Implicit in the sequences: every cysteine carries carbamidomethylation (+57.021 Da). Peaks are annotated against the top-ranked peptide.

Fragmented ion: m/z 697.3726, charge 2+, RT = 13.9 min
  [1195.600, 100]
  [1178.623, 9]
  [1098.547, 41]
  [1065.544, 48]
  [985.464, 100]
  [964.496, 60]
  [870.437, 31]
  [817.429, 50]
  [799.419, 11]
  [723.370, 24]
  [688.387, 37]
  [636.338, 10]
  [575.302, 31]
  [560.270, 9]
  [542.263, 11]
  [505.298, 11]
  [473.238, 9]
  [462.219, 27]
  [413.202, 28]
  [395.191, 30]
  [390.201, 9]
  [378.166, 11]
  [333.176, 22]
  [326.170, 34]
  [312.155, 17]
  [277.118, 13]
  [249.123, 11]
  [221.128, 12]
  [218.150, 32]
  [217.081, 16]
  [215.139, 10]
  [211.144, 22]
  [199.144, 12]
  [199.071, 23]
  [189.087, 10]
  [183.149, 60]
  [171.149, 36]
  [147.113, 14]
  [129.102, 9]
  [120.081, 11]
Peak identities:
120.081,immonium F
129.102,y(1)-H2O
147.113,y(1)
171.149,a(2)
199.144,b(2)
218.150,y(2)
505.298,y(5)
560.270,PLDFS internal
636.338,y(6)
723.370,y(7)
870.437,y(8)
985.464,y(9)
1098.547,y(10)
1195.600,y(11)
Hits:
- VVPLDFSMSSLAK (confidence 99%)
Theoretical neutral mass: 1392.7323 Da
Mass error: -1.2 ppm
Probably co-isolated: DLPFETLEVEAK [z=2] - b(3) 326.170, b(4) 473.238, y(5) 575.302, y(6) 688.387, y(9) 1065.544

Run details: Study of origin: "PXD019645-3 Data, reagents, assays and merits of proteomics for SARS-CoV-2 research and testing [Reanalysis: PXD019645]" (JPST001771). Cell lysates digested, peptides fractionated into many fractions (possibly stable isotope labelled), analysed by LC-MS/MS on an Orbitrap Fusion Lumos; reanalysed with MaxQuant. Protease used: trypsin. Measured on Orbitrap Fusion Lumos.